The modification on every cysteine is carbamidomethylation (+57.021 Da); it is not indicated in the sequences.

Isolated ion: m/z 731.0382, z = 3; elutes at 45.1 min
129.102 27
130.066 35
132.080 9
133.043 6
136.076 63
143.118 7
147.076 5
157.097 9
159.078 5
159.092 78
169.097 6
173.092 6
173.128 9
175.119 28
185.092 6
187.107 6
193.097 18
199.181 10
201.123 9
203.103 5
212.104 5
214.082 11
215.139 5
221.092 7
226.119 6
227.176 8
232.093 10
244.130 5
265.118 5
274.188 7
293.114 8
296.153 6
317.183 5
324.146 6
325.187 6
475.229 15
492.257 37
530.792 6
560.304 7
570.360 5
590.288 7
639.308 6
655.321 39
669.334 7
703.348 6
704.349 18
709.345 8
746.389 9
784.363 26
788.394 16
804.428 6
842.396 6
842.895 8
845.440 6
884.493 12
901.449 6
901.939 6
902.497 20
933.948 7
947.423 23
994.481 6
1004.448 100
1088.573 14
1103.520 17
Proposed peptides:
  VGSVKVSSGTWVGYQ[Deamidated]YPGYR (0.99)
Monoisotopic mass: 2190.0746 Da
Mass error: +8.3 ppm
Explained intensity: 68%
Protein match: Beta-crystallin B1 (CRYBB1, P53674)
Location: 183-202
Interpreted peaks: 1004.45 y8 | 159.09 imm(W) | 136.08 imm(Y) | 655.32 y5 | 492.26 y4 | 175.12 y1 | 129.10 a2 | 784.36 y6 | 947.42 y7 | 902.50 b10 | 193.10 internal GY-CO | 1103.52 y9 | 475.23 y4-NH3 | 1088.57 b11 | 884.49 b10-H2O | 214.08 internal SSG-H2O | 232.09 internal SSG | 157.10 b2 | 293.11 internal YQ[Deamidated] | 221.09 internal GY | 325.19 b4-H2O | 187.11 internal SV | 169.10 internal SV-H2O | 226.12 b3-H2O | 265.12 internal YQ[Deamidated]-CO | 570.36 b6 | 159.08 internal GT | 244.13 b3

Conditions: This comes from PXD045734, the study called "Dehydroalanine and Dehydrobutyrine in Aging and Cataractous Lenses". The sample originates from Homo sapiens. The sample: material: lens fiber cells; extract: urea-insoluble fraction; lens region: inner nucleus. Digestion was done with trypsin. The peptide ions were fragmented by HCD; the mass spectrometer was Q Exactive.